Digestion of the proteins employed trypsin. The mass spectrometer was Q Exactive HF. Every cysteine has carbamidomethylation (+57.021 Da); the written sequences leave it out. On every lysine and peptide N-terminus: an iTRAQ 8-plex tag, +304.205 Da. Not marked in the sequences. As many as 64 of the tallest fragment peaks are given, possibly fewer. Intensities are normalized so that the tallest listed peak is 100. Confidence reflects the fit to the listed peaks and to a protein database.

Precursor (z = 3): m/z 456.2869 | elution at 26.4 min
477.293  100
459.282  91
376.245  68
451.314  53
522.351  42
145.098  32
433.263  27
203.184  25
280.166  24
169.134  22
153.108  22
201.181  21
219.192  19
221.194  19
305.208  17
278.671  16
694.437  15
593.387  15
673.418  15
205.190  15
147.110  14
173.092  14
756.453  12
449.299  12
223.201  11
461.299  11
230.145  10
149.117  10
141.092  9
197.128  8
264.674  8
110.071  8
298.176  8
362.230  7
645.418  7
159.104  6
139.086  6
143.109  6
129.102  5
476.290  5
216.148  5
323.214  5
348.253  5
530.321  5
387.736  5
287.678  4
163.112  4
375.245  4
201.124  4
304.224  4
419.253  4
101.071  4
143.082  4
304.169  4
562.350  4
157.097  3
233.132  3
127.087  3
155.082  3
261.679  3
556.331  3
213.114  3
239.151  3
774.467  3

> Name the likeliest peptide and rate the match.
ATPVTAAK, confident, 99%

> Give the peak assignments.
143.082 int(AA)
155.082 int(TA-H2O)
169.134 int(PV-CO)
173.092 int(TA)
197.128 int(PV)
261.679 y2^2+
305.208 intact tag
348.253 a1
376.245 b1
449.299 a2
451.314 y1
459.282 b2-H2O
477.293 b2
522.351 y2
556.331 b3-H2O
593.387 y3
645.418 a4
673.418 b4
694.437 y4
756.453 b5-H2O

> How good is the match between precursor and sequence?
Expected m/z 456.2887; deviation -3.8 ppm.